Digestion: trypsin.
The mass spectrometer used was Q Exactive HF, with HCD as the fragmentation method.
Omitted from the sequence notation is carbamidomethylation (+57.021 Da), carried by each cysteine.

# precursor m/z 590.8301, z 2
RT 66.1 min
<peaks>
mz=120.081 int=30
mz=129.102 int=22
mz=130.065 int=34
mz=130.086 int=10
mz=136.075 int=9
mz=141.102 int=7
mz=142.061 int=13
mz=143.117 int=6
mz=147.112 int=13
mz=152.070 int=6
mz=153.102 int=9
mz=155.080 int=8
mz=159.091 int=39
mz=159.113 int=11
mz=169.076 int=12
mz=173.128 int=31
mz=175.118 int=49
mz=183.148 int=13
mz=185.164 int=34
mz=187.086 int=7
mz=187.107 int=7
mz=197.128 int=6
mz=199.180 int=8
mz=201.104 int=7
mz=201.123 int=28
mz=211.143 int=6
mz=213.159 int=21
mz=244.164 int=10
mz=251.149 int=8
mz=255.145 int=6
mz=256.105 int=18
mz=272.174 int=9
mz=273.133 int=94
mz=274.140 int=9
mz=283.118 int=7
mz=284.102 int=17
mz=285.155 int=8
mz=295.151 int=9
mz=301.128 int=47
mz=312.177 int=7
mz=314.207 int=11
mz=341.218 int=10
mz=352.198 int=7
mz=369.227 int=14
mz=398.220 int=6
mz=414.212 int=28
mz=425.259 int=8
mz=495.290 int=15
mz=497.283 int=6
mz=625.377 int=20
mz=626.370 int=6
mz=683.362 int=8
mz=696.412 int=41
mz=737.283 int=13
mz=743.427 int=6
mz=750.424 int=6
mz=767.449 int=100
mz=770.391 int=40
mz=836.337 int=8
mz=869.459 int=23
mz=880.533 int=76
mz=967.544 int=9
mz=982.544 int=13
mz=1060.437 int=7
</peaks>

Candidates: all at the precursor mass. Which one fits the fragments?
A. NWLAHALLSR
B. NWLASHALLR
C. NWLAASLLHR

Selected: C, NWLAASLLHR. How many b and y ions match? 6 for A, 6 for B and 9 for C.

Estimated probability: 0.99
Fragment assignments:
767.449	y7
273.133	a2
880.533	y8
175.118	y1
301.128	b2
696.412	y6
159.091	imm. W
173.128	int(SL-28)
201.123	int(SL)
414.212	b3
625.377	y5
284.102	b2-17
314.207	int(SLL)
295.151	y2-17
251.149	int(LH)
425.259	y3
283.118	b2-18
312.177	y2
750.424	y7-17